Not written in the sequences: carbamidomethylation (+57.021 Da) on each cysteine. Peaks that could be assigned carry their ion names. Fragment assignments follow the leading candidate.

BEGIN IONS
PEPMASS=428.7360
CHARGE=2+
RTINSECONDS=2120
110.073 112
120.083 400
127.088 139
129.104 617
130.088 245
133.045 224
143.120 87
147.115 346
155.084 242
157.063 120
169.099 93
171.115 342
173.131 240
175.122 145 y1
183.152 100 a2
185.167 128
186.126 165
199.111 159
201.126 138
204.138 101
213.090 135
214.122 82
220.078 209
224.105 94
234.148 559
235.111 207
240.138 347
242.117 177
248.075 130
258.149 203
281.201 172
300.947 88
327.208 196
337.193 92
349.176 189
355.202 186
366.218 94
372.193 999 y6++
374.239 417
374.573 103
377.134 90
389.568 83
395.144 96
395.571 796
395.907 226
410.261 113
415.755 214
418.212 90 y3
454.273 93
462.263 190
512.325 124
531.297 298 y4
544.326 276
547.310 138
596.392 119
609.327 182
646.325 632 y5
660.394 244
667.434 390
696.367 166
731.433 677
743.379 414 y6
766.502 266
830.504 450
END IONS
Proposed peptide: LPDLNER (98%)
PTMs: none
Molecular formula: C36H61N11O13
Theoretical neutral mass: 855.4450 Da
Mass error: +14.5 ppm
Matched intensity: 18%
Backbone bonds with an ion: 5 of 6
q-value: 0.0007
Protein match: Glutamyl-tRNA reductase (hemA, A0AAW8RF38)
Location: 383-389
Taxon: Carnobacterium divergens
Likely interfering peptide: CSFLDSK/2 at m/z 428.70, with y1 (147.115), y2 (234.148), b2 (248.075), y3 (349.176), b3 (395.144), y4 (462.263), y6 (696.367)

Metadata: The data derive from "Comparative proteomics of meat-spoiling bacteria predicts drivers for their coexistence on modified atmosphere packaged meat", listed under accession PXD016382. The sample: material: bacterial cells; medium: meat simulation medium; time: exponential growth phase. enzyme=trypsin. The peptide ions were fragmented by HCD; the mass spectrometer was Q Exactive HF-X.